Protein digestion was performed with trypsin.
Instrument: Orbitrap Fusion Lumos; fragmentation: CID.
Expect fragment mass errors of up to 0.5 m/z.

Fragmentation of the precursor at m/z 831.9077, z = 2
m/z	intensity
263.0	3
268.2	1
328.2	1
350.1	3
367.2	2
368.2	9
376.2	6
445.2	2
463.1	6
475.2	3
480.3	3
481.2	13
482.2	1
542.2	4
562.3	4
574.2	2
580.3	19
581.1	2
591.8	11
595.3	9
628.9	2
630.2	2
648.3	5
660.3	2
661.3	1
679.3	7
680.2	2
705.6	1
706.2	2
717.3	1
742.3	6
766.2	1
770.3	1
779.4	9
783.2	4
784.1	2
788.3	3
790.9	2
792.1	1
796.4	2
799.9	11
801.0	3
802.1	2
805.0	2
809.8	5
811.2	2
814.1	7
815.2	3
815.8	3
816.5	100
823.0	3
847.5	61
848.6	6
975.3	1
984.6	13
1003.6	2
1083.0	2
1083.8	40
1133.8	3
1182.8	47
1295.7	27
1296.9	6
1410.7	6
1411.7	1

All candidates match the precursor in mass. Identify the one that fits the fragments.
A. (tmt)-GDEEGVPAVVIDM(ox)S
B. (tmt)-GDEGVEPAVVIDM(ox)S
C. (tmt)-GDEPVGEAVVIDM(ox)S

Answer: A ((tmt)-GDEEGVPAVVIDM(ox)S). Match counts for b and y ions: 14 for A, 11 for B and 10 for C.

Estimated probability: 0.99
Fragment ions: 350.1 (y3-H2O); 368.2 (y3); 481.2 (y4); 482.2 (y4 M+1); 562.3 (y5-H2O); 580.3 (y5); 581.1 (y5 M+1); 660.3 (b4); 679.3 (y6); 680.2 (y6 M+1); 816.5 (b6); 823.0 (precursor-H2O++); 847.5 (y8); 848.6 (y8 M+1); 984.6 (b8); 1083.8 (b9); 1182.8 (b10); 1295.7 (b11); 1296.9 (b11 M+1); 1410.7 (b12); 1411.7 (b12 M+1)